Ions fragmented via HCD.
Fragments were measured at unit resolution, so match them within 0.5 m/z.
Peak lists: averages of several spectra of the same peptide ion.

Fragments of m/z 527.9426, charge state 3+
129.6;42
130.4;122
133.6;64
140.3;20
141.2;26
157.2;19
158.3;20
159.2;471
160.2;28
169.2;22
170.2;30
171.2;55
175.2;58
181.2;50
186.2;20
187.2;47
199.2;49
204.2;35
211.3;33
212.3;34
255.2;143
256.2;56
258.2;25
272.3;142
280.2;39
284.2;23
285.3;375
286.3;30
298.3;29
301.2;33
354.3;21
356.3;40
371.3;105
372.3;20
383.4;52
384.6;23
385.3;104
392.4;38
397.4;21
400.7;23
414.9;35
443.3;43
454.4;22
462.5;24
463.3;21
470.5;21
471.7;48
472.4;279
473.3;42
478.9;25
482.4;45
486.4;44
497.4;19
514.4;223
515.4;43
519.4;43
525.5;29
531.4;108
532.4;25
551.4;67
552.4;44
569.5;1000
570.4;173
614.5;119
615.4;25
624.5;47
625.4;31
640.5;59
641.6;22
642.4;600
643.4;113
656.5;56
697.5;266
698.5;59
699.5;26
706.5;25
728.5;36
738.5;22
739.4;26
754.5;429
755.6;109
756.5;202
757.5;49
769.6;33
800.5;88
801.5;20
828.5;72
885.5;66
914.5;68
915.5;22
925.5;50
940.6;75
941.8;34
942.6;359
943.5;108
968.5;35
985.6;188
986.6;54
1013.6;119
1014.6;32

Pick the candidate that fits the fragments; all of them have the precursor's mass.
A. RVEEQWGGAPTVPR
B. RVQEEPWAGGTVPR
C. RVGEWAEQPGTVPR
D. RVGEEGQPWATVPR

Answer: A, RVEEQWGGAPTVPR. b and y ions matched: 23 for A, 13 for B, 13 for C and 10 for D.

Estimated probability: 0.99
Assignments: {"157.2": "y1-H2O", "159.2": "imm W", "175.2": "y1", "255.2": "y2-NH3", "272.3": "y2", "285.3": "y5^2", "371.3": "y3", "372.3": "y3 isotope", "385.3": "b3", "443.3": "b7^2", "454.4": "y4-H2O", "472.4": "y4", "473.3": "y4 isotope", "514.4": "b4", "515.4": "b4 isotope", "551.4": "y5-H2O", "569.5": "y5", "570.4": "y5 isotope", "614.5": "a5", "624.5": "b5-H2O", "640.5": "y6", "641.6": "y6 isotope", "642.4": "b5", "643.4": "b5 isotope", "697.5": "y7", "698.5": "y7 isotope", "754.5": "y8", "755.6": "y8 isotope", "800.5": "a6", "828.5": "b6", "885.5": "b7", "940.6": "y9", "941.8": "y9 isotope", "942.6": "b8", "943.5": "b8 isotope", "985.6": "a9", "1013.6": "b9", "1014.6": "b9 isotope"}